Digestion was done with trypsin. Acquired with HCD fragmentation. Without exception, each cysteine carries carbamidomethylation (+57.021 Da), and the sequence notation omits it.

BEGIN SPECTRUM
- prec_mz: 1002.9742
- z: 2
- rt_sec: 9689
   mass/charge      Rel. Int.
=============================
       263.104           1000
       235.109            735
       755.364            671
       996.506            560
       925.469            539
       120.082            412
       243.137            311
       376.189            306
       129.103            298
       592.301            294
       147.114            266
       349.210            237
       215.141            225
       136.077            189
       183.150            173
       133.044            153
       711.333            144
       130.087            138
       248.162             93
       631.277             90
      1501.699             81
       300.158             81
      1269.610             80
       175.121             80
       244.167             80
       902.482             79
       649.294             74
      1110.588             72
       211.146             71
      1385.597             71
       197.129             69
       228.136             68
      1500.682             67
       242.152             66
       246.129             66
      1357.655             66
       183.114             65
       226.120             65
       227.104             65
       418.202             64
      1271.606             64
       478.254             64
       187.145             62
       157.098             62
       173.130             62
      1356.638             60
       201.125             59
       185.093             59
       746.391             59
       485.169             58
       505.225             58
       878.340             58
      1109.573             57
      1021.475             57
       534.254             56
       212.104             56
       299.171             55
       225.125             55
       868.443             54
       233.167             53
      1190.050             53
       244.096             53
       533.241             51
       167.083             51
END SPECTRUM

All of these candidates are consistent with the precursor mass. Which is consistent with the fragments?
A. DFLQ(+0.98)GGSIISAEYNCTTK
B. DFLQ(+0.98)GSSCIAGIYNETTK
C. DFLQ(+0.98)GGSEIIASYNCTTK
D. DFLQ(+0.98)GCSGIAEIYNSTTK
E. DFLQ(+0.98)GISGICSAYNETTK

B, peptide DFLQ(+0.98)GSSCIAGIYNETTK. The counts of b and y ions that match are 7 for A, 17 for B, 7 for C, 7 for D and 10 for E.

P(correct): 0.99
Peak labels:
120.082 Imm-F
129.103 y1-H2O
130.087 y1-NH3
133.044 Imm-C(cam)
136.077 Imm-Y
147.114 y1
215.141 internal-LQ(+0.98)-CO
235.109 a2
242.152 internal-IAG
243.137 internal-LQ(+0.98)
244.096 internal-NE
248.162 y2
263.104 b2
300.158 internal-LQ(+0.98)G
349.210 y3
376.189 b3
478.254 y4
505.225 b4
592.301 y5
631.277 b6-H2O
649.294 b6
755.364 y6
868.443 y7
878.340 b8-H2O
925.469 y8
996.506 y9
1109.573 y10
1269.610 y11
1356.638 y12
1500.682 y14